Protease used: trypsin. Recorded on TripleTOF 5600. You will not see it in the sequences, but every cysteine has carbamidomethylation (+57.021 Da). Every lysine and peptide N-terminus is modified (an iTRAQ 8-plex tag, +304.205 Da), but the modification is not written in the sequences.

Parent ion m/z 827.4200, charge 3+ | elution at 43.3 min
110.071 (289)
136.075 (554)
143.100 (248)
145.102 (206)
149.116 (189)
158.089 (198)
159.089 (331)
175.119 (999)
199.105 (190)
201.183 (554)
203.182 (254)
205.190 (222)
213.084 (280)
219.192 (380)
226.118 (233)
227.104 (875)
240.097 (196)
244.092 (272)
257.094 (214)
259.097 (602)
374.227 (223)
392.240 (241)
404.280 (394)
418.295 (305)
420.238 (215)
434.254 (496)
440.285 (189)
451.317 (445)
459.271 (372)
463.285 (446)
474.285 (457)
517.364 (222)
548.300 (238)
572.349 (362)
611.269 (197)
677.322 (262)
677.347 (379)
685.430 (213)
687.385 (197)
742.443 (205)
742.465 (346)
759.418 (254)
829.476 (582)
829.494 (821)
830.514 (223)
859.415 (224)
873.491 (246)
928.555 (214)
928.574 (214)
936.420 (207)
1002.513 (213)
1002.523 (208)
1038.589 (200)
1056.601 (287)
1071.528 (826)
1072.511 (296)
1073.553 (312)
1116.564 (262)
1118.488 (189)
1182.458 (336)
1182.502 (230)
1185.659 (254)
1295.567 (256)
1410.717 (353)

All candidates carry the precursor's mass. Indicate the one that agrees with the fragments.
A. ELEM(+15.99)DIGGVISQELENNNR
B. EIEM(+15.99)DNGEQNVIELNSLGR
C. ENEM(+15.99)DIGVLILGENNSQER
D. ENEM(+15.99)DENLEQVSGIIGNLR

D, ENEM(+15.99)DENLEQVSGIIGNLR. Matched fragment ions of the b and y series: 2 for A, 2 for B, 4 for C and 14 for D.

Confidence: 0.90
Assignments: 175.119 = y1; 459.271 = y4; 572.349 = y5; 685.430 = y6; 742.465 = y7; 829.494 = y8; 928.555 = y9; 1056.601 = y10; 1185.659 = y11; 434.254 = b1; 548.300 = b2; 677.347 = b3; 1182.502 = b7; 1295.567 = b8; 158.089 = y1-17; 1038.589 = y10-18; 1118.488 = b7-64